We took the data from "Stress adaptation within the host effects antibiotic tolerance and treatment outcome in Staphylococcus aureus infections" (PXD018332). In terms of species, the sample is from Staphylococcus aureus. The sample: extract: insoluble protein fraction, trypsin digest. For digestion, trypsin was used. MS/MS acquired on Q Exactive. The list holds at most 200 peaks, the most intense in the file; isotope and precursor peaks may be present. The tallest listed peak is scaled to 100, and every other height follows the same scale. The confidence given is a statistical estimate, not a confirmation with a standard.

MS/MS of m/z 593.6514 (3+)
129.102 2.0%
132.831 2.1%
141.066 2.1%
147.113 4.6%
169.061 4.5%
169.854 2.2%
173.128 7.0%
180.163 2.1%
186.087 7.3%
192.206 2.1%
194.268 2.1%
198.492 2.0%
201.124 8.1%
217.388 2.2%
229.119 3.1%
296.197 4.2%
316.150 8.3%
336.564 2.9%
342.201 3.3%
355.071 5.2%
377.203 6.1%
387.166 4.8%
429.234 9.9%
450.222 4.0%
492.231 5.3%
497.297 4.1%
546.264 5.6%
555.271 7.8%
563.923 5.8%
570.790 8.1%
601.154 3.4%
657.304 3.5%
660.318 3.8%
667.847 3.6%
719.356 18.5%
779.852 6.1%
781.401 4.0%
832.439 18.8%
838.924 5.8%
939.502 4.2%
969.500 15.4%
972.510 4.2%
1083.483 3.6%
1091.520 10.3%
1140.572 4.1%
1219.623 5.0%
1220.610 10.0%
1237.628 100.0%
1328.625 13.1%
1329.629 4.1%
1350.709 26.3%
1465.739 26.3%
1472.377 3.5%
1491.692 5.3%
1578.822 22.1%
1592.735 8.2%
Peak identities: y11 at 1237.628; y12 at 1350.709; y13 at 1465.739; y14 at 1578.822; y11-NH3 at 1220.610; b4 at 429.234; internal SLD at 316.150; b2 at 201.124; y10^2+ at 570.790; a2 at 173.128; y11-H2O at 1219.623; y1 at 147.113; b3-H2O at 296.197; y8 at 939.502; y10 at 1140.572; y4 at 450.222; y14-NH3^2+ at 781.401; internal LDI at 342.201; internal LD at 229.119; y1-H2O at 129.102
Candidate sequences: {"LSLDIPSNHRPVTSDK": "confident"}
Calculated mass: 1777.9323 Da; Cleavages seen: 8 of 15; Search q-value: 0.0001